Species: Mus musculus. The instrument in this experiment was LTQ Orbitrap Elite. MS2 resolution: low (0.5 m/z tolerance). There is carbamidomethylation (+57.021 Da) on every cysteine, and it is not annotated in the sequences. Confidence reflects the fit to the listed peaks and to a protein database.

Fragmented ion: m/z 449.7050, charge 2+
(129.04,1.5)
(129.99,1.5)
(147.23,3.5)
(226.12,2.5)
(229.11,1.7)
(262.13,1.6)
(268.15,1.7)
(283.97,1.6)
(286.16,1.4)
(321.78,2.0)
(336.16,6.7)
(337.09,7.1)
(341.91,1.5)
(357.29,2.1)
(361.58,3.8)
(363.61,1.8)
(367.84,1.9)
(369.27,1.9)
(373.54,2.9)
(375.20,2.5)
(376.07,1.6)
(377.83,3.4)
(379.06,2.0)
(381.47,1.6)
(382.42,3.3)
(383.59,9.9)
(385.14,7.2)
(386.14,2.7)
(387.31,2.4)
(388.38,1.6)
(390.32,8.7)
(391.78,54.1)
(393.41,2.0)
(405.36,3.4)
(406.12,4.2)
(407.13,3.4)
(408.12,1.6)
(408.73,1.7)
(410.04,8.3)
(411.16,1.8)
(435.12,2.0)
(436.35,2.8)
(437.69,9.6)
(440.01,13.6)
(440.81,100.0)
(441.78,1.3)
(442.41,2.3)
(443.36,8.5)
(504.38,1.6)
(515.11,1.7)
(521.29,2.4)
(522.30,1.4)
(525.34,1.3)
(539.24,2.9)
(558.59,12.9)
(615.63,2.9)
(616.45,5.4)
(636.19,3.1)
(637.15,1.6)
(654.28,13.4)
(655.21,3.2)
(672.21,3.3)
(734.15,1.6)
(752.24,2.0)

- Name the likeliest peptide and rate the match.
  ERAS(+79.97)LDK [90%]; else NQS(+79.97)KVDK [5%]
Different peptides fit this precursor.

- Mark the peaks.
  y1+ at 147.23 | y3+ at 375.20 | y6++ at 385.14 | p-H2O++ at 440.81 | b5-H3PO4+ at 539.24 | b6-H3PO4+ at 654.28 | b6-H3PO4+ M+1 at 655.21